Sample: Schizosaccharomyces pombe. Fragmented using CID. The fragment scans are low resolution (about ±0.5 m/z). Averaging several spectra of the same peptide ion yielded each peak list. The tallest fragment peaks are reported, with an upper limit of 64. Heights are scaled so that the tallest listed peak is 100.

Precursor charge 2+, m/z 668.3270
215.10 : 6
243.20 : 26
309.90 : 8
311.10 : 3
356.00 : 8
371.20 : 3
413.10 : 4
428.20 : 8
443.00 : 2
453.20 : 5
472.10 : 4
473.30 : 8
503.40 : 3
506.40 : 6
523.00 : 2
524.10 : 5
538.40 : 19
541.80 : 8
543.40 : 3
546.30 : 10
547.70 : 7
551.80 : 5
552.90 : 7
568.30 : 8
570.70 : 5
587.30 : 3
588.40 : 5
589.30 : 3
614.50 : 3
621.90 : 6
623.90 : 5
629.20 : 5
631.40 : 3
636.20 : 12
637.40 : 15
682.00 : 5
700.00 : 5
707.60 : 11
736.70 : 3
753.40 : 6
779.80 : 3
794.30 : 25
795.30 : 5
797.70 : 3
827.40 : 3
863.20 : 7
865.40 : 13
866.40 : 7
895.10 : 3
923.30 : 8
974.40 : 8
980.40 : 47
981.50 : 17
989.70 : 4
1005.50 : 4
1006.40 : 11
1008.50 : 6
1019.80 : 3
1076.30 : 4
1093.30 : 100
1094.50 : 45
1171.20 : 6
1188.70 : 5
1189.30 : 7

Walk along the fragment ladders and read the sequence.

The 2+ precursor at m/z 668.3270 corresponds to a neutral mass of 1334.639 Da.

The y ions, taken from the C-terminus, build up from water plus a proton (19.018):
y? 473.30: +454.28 = a gap of unknown composition
y? 636.20: +162.90 = Y
y? 794.30: +158.10 = a gap that may be A + S, or G + T (this step gives no order)
y? 923.30: +129.00 = E
y? 980.40: +57.10 = G
y? 1093.30: +112.90 = L/I
Taking the last y ion from MH+ leaves 242.35 = a gap that may be E + L/I, or K/Q + N (this step gives no order)

b series, read from the N-terminus, starting from a proton (1.007):
b2 243.20: +242.19 = a gap that may be E + L/I, or K/Q + N (this step gives no order)
b3 356.00: +112.80 = L/I
b4 413.10: +57.10 = G
b6 629.20: +216.10 = a gap that may be C + L/I, or D + T, or E + S (this step gives no order)
b? 863.20: +234.00 = a gap of unknown composition
b? 1189.30: +326.10 = a gap consistent with Y + Y
MH+ - H2O - last b ion: 128.34 = K/Q

Across the two ladders, b 629.20 to the complement of y 794.30: 86.85 = S
Across the two ladders, b 629.20 to the complement of y 636.20: 71.25 = A

These singly charged ions give only part of the sequence: [242.19 Da]LGESAY[326.10 Da](K/Q). Any L could be I.

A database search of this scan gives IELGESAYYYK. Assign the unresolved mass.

The gap of 242.19 is IE, calculated 242.127.
The gap of 326.10 is YY, calculated 326.127.
The peptide's calculated mass is 1334.639 Da.

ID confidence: near certain
What each peak is: 1093.30: y(9), 980.40: y(8), 1094.50: y(9) iso1, 243.20: b(2), 794.30: y(6), 538.40: y(9)-H2O^2, 981.50: y(8) iso1, 636.20: y(4), 923.30: y(7), 473.30: y(3), 356.00: b(3), 863.20: b(8), 1189.30: b(10), 215.10: a(2), 1008.50: b(9)-H2O, 629.20: b(6), 524.10: b(5)-H2O, 795.30: y(6) iso1, 413.10: b(4), 1076.30: y(9)-NH3